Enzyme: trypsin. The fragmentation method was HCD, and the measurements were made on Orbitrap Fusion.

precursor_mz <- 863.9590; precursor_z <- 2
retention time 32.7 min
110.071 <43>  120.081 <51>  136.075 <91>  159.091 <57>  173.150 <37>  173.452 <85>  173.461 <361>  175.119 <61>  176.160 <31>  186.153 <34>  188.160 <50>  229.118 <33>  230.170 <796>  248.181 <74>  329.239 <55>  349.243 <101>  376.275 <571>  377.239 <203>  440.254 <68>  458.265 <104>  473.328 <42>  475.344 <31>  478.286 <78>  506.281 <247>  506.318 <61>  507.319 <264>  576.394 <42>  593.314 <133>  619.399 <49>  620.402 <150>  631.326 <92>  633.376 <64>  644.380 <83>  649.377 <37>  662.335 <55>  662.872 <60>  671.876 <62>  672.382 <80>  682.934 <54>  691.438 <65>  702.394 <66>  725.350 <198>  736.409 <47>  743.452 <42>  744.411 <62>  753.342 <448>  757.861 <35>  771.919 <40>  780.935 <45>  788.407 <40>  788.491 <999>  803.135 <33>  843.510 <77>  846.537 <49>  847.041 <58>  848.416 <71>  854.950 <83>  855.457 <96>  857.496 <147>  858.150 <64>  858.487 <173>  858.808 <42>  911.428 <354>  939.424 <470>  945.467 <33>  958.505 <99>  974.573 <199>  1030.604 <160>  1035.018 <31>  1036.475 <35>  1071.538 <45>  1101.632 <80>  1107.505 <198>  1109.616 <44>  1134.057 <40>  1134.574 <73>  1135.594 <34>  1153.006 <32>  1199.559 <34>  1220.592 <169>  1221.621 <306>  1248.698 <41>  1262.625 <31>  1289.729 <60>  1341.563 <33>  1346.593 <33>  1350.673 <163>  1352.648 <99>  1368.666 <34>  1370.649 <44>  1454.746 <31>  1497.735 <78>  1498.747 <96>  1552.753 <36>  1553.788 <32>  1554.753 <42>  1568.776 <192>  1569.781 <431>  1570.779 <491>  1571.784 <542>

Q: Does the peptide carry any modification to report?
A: Reportable modification: yes; a TMT 6/10/11-plex tag on the N-terminus, carbamidomethylation on C4 and a TMT 6/10/11-plex tag on K10.

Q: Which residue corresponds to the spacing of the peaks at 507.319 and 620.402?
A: Here the gap is 113.083, a match for leucine or isoleucine (L/I) with its residue mass of 113.084.

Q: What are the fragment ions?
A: 376.275 -> y1; 507.319 -> y2; 620.402 -> y3; 691.438 -> y4; 788.491 -> y5; 974.573 -> y6; 1350.673 -> y9; 377.239 -> b1; 506.281 -> b2; 593.314 -> b3; 753.342 -> b4; 939.424 -> b5; 1036.475 -> b6; 1107.505 -> b7; 1220.592 -> b8; 349.243 -> a1; 478.286 -> a2; 725.350 -> a4; 911.428 -> a5; 854.950 -> p-H2O++; 120.081 -> imm. F; 159.091 -> imm. W; 230.170 -> tag ion; 855.457 -> p-H2O++ M+1

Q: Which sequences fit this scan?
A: (tmt)-FESC(cam)WPALMK(tmt) - 99%